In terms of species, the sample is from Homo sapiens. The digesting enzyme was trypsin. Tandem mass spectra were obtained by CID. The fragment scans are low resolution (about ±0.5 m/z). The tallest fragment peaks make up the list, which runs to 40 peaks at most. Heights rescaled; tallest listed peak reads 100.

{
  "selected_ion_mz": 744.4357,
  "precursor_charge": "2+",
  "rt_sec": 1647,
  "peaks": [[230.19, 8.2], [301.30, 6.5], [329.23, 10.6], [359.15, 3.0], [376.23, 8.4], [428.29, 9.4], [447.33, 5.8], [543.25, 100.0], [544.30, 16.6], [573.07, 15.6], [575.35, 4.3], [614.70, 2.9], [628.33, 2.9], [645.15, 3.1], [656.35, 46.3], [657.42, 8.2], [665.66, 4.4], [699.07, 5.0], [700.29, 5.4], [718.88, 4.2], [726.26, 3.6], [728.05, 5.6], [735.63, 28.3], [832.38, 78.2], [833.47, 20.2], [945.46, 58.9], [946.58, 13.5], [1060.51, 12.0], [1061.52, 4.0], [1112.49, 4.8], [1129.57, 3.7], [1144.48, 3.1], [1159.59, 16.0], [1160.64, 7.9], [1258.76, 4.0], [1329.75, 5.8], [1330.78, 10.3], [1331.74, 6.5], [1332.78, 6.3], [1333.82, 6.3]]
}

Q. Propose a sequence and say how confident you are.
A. [TMT6plex]-VVDIPC[Carbamidomethyl]QAK[TMT6plex] 0.99

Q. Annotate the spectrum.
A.
301.30	a1+
329.23	b1+
359.15	y1-NH3+
376.23	y1+
428.29	b2+
447.33	y2+
543.25	b3+
544.30	b3+ iso1
575.35	y3+
628.33	a4+
656.35	b4+
657.42	b4+ iso1
735.63	p-H2O++
832.38	y5+
833.47	y5+ iso1
945.46	y6+
946.58	y6+ iso1
1060.51	y7+
1061.52	y7+ iso1
1112.49	b8+
1159.59	y8+
1160.64	y8+ iso1

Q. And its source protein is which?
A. Protein sidekick-2 (SDK2, Q58EX2), residues 325 to 333.

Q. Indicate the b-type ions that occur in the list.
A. b1, b2, b3, b4 and b8.

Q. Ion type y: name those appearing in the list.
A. y1, y2, y3, y5, y6, y7 and y8.

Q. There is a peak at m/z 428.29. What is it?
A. The signal at m/z 428.29 corresponds to b2+, namely the first 2 residues (VV), charge 1+.